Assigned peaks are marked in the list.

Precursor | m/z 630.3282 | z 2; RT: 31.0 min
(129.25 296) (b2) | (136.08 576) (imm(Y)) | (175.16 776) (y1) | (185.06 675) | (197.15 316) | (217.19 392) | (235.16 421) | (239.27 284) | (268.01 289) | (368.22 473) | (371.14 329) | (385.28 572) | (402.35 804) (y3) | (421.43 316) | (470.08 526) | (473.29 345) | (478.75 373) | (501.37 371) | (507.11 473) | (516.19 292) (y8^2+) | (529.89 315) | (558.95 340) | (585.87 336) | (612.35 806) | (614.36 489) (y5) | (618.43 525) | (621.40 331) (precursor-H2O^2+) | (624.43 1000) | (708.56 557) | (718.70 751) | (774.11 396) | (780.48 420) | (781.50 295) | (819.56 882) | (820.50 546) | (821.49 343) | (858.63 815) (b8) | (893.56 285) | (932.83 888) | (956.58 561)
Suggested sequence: AGTPYRPDNLR - 0.99
Calculated mass: 1258.6418 Da
Explained intensity: 22%
Protein: Integrase, putative (DR_0513, Q9RX02)
Residues: 312-322
Observed mass: 1258.642 Da

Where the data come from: Protease for the digest: trypsin. Note that fragmentation was by HCD. Expect fragment mass errors of up to 0.5 m/z.